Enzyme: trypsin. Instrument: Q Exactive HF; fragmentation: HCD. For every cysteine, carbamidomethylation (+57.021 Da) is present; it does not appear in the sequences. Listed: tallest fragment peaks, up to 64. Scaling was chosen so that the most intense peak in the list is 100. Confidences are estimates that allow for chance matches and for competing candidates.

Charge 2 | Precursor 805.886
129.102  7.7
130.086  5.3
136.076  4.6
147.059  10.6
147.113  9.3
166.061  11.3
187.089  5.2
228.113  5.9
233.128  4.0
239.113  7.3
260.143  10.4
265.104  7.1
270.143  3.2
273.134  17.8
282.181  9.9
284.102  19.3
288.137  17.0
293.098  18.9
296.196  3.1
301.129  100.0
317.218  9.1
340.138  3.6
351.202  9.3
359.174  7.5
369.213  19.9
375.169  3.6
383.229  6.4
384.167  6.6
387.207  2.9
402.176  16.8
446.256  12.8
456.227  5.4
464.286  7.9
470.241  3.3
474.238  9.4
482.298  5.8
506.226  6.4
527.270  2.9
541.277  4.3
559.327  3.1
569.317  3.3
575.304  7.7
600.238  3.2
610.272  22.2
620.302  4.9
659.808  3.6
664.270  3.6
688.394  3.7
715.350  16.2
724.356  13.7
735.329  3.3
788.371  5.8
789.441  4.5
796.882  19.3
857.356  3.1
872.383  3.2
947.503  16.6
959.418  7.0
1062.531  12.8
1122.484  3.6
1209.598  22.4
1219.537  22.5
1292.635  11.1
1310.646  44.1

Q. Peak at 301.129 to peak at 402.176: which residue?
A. Spacing 101.047 -> threonine (T), residue mass 101.048.

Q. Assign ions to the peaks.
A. y1 +K at 147.113 | y3 +GL at 317.218 | y4 +E at 446.256 | y5 +E at 575.304 | y6 +L at 688.394 | y7 +T at 789.441 | y9 +GT at 947.503 | y10 +D at 1062.531 | y11 +F at 1209.598 | y12 +T at 1310.646 | y13++ +H at 724.356 | b2 +YH at 301.129 | b3 +T at 402.176 | b5 +FD at 664.270 | y1-H2O at 129.102 | y1-NH3 at 130.086 | y12-H2O at 1292.635 | y13-H2O++ at 715.350 | b3-H2O at 384.167 | a2 at 273.134 | precursor-H2O++ at 796.882 | internal HT at 239.113 | imm Y at 136.076

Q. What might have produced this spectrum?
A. YHTFDGTTLEEGLK
Assignment confidence: 99%

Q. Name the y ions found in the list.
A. y1, y3, y4, y5, y6, y7, y9, y10, y11, y12 and y13.

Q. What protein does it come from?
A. Phosphoribosylamine--glycine ligase (purD, D8DT95), residues 124 to 137.